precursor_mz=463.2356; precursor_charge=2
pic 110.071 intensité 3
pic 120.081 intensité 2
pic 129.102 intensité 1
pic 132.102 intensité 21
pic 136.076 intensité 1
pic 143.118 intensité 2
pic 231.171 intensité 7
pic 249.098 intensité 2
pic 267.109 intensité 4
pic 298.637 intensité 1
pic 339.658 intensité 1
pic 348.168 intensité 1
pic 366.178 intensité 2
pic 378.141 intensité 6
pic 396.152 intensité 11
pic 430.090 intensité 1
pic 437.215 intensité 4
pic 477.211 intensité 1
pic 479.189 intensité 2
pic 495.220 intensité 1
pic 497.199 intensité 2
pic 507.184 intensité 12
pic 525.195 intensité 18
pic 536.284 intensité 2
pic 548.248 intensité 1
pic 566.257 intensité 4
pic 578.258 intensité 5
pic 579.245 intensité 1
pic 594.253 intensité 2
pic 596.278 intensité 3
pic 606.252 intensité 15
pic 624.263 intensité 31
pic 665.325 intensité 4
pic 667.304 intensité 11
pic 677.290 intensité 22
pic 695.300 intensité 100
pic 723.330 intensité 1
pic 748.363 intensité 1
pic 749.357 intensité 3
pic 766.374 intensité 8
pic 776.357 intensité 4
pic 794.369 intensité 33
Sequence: EEHEVAVL
Match confidence: 0.95
PTMs: none
Theoretical neutral mass: 924.4553 Da
Precursor mass error: +1.5 ppm
Share of listed intensity explained: 89%
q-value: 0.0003
Stretches of unproven order: E1-H3
Fragment matches: 110.071 (imm. H), 132.102 (y(1)), 231.171 (y(2)), 249.098 (internal-EH-H2O), 267.109 (internal-EH), 348.168 (internal-HEV-H2O), 366.178 (internal-HEV), 378.141 (b(3)-H2O), 396.152 (b(3)), 437.215 (internal-HEVA), 495.220 (internal-EHEV), 497.199 (a(4)), 507.184 (b(4)-H2O), 525.195 (b(4)), 606.252 (b(5)-H2O), 624.263 (b(5)), 667.304 (a(6)), 677.290 (b(6)-H2O), 695.300 (b(6)), 766.374 (a(7)), 776.357 (b(7)-H2O), 794.369 (b(7))

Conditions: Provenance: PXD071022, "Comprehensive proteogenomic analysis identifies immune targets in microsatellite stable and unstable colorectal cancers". Sampled organism(s): Homo sapiens. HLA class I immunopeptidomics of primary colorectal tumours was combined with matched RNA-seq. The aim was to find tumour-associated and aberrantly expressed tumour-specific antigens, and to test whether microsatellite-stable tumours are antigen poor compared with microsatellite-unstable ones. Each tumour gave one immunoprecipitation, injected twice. The experiment did not involve protease digestion of the sample. Recorded on Orbitrap Ascend.